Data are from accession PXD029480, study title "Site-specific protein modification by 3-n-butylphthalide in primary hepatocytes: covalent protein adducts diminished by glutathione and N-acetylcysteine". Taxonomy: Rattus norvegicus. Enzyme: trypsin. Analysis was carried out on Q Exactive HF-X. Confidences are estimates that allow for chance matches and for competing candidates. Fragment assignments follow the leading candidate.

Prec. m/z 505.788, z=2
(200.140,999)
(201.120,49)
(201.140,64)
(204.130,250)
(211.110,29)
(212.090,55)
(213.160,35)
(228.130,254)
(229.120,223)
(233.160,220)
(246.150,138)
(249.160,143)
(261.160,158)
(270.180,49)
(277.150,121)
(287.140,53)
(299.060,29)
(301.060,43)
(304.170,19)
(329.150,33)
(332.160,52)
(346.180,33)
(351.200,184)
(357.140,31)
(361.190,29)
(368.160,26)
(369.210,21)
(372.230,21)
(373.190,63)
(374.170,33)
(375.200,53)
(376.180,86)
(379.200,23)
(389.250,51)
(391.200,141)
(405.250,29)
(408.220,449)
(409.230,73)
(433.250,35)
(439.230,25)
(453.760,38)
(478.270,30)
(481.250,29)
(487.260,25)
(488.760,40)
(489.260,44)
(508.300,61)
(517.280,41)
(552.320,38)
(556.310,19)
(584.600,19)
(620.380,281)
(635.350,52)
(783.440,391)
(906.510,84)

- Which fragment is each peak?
  y3 (351.200), y4 (408.220), y6 (620.380), y7 (783.440), b2 (228.130), b3 (391.200), b2-NH3 (211.110), b3-H2O (373.190), b3-NH3 (374.170), b4-NH3 (487.260), a2 (200.140), LV internal (213.160), LVG internal (270.180)

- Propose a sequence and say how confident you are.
  NLYLVGFGK - strong, 95%

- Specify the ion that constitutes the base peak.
  m/z 200.140 is assigned as a2, that is, the first 2 residues (NL), charge 1+, minus CO.